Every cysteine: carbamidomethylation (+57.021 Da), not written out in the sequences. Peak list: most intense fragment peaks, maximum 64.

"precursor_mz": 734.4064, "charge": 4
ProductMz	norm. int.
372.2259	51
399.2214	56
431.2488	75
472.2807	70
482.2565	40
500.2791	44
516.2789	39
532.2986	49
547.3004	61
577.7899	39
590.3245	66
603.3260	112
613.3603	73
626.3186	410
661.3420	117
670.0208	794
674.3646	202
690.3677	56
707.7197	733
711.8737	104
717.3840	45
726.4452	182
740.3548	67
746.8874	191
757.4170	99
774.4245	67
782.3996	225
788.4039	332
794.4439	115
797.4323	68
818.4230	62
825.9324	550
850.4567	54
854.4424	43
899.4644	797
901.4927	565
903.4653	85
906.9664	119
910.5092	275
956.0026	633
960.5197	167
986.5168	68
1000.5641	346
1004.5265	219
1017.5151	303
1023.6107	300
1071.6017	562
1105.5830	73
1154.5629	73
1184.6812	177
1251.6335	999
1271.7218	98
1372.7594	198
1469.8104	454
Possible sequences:
1. ILEEKLPSIVNNDPTSLAVLNAATHFK (0.99)
Modified residues: none
Molecular formula: C132H216N34O41
Calculated monoisotopic mass: 2933.5862 Da
Precursor error: +3.5 ppm
Bond coverage: 16 of 26
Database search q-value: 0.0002
Precursor neutral mass: 2933.596 Da
Residues whose order the peaks leave open: E3-K5, P7-S8, N11-D13, A23-K27
Assigned peaks:
- 901.4927: y8
- 1071.6017: y10
- 1469.8104: y14
- 1000.5641: y9
- 788.4039: y7
- 1023.6107: b9
- 910.5092: b8
- 1004.5265: y19-NH3 2+
- 674.3646: y6
- 1372.7594: y13
- 726.4452: b6
- 1184.6812: y11
- 906.9664: y17 2+
- 603.3260: y5
- 1271.7218: y12
- 903.4653: y25 3+
- 613.3603: b5
- 399.2214: internal-PTSL

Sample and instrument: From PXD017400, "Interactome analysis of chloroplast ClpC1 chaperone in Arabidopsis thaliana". Sample origin: Arabidopsis thaliana. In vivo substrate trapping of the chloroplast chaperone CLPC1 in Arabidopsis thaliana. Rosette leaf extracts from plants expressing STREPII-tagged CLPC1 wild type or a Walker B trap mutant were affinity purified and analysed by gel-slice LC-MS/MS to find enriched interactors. Recorded for this sample: material: rosette leaf, StrepTactin affinity eluate. Peptides were produced with trypsin as the protease. MS used: Q Exactive.